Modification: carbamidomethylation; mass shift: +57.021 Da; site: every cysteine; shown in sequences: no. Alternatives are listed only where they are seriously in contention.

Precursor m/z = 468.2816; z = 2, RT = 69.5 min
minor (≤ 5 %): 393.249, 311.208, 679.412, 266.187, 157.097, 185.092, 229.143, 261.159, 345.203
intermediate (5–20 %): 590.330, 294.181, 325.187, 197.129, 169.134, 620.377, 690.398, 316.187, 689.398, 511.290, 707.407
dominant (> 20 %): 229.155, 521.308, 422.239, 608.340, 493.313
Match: VPPVQVSPL (99%)
Modified residues: none
Calculated mass: 934.5488 Da
Precursor mass error: -0.1 ppm
Explained intensity: 89%
Bonds covered: 6 of 8
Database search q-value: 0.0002
Source protein: ATP synthase F(0) complex subunit e, mitochondrial (Atp5me, Q06185)
Taxon: Mus musculus
Observed mass: 934.549 Da
Order not fixed by the main ion series: V1-P2, P8-L9
Peak identities:
mz,ion
229.155,y2
521.308,b5
422.239,int. PPVQ
608.340,int. PPVQVS
493.313,a5
294.181,b3
325.187,int. PVQ
197.129,b2
169.134,a2
620.377,b6
316.187,y3
689.398,b7-18
511.290,int. PVQVS
707.407,b7
393.249,b4
679.412,a7
266.187,a3
157.097,int. SP-28
185.092,int. SP

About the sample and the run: The origin of the sample is Mus musculus. Conditions of this sample: material: soleus muscle fiber sarcoplasm, laser-microdissected; extract: tryptic digest. The digesting enzyme was trypsin. The measurements were made on Q Exactive.